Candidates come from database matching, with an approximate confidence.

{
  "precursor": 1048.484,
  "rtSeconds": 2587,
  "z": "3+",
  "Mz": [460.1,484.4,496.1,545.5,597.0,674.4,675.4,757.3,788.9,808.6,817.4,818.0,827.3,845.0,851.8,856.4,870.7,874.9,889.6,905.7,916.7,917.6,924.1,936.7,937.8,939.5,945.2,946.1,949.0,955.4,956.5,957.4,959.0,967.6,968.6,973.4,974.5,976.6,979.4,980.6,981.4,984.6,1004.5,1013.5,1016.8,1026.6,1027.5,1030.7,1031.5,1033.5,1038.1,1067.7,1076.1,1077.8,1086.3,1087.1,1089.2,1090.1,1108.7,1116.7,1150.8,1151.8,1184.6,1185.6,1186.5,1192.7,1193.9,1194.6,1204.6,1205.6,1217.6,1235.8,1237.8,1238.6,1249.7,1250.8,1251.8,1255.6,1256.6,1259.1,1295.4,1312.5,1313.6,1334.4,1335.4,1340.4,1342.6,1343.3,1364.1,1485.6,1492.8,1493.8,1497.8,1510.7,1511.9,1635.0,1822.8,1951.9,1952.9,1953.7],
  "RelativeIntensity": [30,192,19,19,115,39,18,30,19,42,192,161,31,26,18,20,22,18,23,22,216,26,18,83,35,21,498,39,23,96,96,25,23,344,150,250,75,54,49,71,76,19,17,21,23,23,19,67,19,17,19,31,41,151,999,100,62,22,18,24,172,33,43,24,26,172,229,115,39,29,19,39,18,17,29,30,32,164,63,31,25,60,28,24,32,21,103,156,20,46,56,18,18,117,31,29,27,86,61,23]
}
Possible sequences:
1. ESNEPAESEPNAGPTPTNEPQPPVEAGELR: firm
Elemental formula: C131H203N37O53; Share of listed intensity explained: 69%; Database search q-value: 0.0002; Taxon: Haloferax volcanii; Observed mass: 3142.430 Da; Stretches of unproven order: E1-E4, P5-E7, P10-N11, P14-T15, P16-N18, P20-Q21, P22-V24, E25-R30
Annotation: 1086.3 -> y21++; 945.2 -> y18++; 967.6 -> y9+; 973.4 -> b9+; 1193.9 -> y23++; 916.7 -> y17++; 484.4 -> y9++; 817.4 -> y15++; 1150.8 -> y22++; 1192.7 -> y11+; 1255.6 -> b12+; 968.6 -> y9+ M+1; 1510.7 -> b15+; 597.0 -> y11++; 1342.6 -> y26++; 956.5 -> b9-NH3+; 955.4 -> b9-H2O+; 1951.9 -> b19+; 974.5 -> b9+ M+1; 980.6 -> y19++; 1256.6 -> b12+ M+1; 1089.2 -> b21++; 1952.9 -> b19+ M+1; 1312.5 -> b13+; 976.6 -> b19++; 1184.6 -> b11+; 1235.8 -> b24++; 674.4 -> y6+; 1511.9 -> b15+ M+1; 827.3 -> b8-NH3+; 460.1 -> b4+; 757.3 -> b7+; 1249.7 -> y24-H2O++; 1313.6 -> b13+ M+1; 1822.8 -> b18+; 957.4 -> b9-NH3+ M+1; 1185.6 -> b11+ M+1; 675.4 -> y6+ M+1

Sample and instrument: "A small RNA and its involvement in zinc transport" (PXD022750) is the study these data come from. The sample under study is from Haloferax volcanii. The study characterises the small RNA s479 of the halophilic archaeon Haloferax volcanii by comparing a s479 deletion strain with the wild type. Triplicate cultures of each strain were split into cytosolic and membrane fractions, and each fraction was analysed by label-free GeLC-MS/MS to find proteins under s479 control. Recorded for this sample: strain: H66; genotype: wild type; material: cells; extract: cytosolic fraction; medium: Hv-Ca medium with uracil; time: exponential phase (OD650 0.6-0.74). The peptides result from digestion with trypsin. Spectra from LTQ Orbitrap Velos, fragmentation method CID. Fragment masses are of low resolution, good to about 0.5 m/z.